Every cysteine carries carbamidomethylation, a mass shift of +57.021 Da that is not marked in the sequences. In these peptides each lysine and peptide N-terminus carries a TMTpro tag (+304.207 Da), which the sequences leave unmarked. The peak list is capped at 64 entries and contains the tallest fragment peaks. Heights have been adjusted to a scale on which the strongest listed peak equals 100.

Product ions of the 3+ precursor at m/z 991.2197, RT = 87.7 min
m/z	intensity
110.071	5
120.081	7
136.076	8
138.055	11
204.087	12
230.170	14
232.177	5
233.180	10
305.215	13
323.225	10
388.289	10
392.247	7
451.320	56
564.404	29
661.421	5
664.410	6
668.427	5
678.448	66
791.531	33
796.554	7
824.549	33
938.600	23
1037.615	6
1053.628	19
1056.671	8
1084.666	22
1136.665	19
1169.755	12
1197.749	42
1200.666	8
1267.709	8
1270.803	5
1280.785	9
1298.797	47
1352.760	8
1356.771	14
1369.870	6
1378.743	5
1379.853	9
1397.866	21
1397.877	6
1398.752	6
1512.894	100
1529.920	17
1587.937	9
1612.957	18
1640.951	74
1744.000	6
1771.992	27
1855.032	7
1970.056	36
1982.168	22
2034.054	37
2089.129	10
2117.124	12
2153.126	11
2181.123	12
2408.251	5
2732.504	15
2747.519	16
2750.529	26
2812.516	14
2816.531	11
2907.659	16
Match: SKPYLTVDQMM(ox)DFINLK
Certainty: 0.98
Other candidates: -
Modifications: oxidation on M11 | Mass error: -0.3 ppm | Share of listed intensity explained: 75% | Cleavages seen: 15 of 16 | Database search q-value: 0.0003 | Taxon: Rattus norvegicus
Fragment matches: 120.081 is immonium F | 136.076 is immonium Y | 305.215 is tag ion | 392.247 is b1 | 451.320 is y1 | 564.404 is y2 | 661.421 is y3-NH3 | 678.448 is y3 | 791.531 is y4 | 796.554 is a2 | 824.549 is b2 | 938.600 is y5 | 1053.628 is y6 | 1056.671 is a4 | 1084.666 is b4 | 1136.665 is y7-CH4SO | 1169.755 is a5 | 1197.749 is b5 | 1200.666 is y7 | 1267.709 is y8-CH4SO | 1270.803 is a6 | 1280.785 is b6-H2O | 1298.797 is b6 | 1369.870 is a7 | 1379.853 is b7-H2O | 1397.866 is b7 | 1512.894 is b8 | 1612.957 is a9 | 1640.951 is b9 | 1744.000 is a10 | 1771.992 is b10 | 1855.032 is b11-CH4SO | 1970.056 is b12-CH4SO | 2034.054 is b12 | 2117.124 is b13-CH4SO | 2153.126 is a13 | 2181.123 is b13 | 2408.251 is b15

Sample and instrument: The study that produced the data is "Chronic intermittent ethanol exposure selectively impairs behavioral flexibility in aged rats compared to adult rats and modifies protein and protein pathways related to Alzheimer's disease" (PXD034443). Organism of origin: Rattus norvegicus. Experimental condition: material: hippocampus; time: aged (70 weeks old at start); tmt mix: ethanol gavage and water gavage rats; fraction: 15. The digest was prepared with trypsin. Spectra from Q Exactive HF.